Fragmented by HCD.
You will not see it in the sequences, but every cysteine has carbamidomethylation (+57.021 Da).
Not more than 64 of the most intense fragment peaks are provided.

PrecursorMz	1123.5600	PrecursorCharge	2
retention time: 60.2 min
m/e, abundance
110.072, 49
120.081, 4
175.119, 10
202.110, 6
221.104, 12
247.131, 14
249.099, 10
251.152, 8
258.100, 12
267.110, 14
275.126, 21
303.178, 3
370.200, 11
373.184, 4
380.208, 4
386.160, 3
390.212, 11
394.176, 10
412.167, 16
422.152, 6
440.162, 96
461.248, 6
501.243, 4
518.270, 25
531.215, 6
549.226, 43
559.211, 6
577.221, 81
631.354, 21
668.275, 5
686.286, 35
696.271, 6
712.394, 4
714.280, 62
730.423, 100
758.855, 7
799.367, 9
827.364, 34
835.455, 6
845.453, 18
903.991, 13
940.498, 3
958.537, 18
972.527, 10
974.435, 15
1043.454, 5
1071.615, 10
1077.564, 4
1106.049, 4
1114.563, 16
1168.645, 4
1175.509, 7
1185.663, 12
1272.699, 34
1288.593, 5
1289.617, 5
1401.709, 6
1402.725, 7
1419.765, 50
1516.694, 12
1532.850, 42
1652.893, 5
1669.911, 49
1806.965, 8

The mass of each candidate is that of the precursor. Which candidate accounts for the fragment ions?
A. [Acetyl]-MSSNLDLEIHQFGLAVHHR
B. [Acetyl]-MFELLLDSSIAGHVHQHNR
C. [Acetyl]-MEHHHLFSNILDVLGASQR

Answer: C
b and y ion matches: 1 for A, 1 for B and 27 for C.

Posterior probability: 99%
Fragment matches:
Imm-H: 110.072
Imm-F: 120.081
y1: 175.119
int(HH-CO): 247.131
int(EH-H2O): 249.099
int(HL): 251.152
int(EH): 267.110
int(HH): 275.126
y2: 303.178
y3-NH3: 373.184
y3: 390.212
a3: 412.167
b3-H2O: 422.152
b3: 440.162
y4: 461.248
y5-NH3: 501.243
y5: 518.270
a4: 549.226
b4-H2O: 559.211
b4: 577.221
y6: 631.354
a5: 686.286
b5-H2O: 696.271
b5: 714.280
y7: 730.423
b12^2: 758.855
a6: 799.367
b6: 827.364
y15^2: 835.455
y8: 845.453
y16^2: 903.991
y9: 958.537
b7: 974.435
b8-H2O: 1043.454
y10: 1071.615
precursor-H2O^2: 1114.563
y11-NH3: 1168.645
b9: 1175.509
y11: 1185.663
y12: 1272.699
b10: 1288.593
y13: 1419.765
b12: 1516.694
y14: 1532.850
y15-NH3: 1652.893
y15: 1669.911
y16: 1806.965